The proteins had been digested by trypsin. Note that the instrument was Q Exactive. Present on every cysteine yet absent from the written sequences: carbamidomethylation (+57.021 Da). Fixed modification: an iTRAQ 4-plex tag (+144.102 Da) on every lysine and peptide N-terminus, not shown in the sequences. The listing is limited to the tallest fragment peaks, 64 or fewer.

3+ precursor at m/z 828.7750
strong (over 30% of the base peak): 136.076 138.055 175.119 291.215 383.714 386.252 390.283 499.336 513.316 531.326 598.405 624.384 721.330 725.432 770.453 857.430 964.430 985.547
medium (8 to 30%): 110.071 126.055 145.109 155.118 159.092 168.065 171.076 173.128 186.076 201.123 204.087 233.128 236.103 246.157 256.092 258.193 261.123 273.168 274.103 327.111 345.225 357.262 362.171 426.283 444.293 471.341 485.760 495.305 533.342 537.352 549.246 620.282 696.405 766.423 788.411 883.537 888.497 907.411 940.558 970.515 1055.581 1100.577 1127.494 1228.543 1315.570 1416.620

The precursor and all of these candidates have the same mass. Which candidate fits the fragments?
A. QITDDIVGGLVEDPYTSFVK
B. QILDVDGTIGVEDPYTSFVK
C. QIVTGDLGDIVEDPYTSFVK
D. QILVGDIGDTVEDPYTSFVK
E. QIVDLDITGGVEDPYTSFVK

D fits best.

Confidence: 99%
Ions assigned: 291.215 is y1; 390.283 is y2; 537.352 is y3; 624.384 is y4; 725.432 is y5; 888.497 is y6; 985.547 is y7; 1100.577 is y8; 273.168 is b1; 386.252 is b2; 499.336 is b3; 598.405 is b4; 770.453 is b6; 883.537 is b7; 940.558 is b8; 1055.581 is b9; 471.341 is a3; 256.092 is int. GDT-H2O; 274.103 is int. GDT; 362.171 is int. PYT; 136.076 is immonium Y; 145.109 is tag ion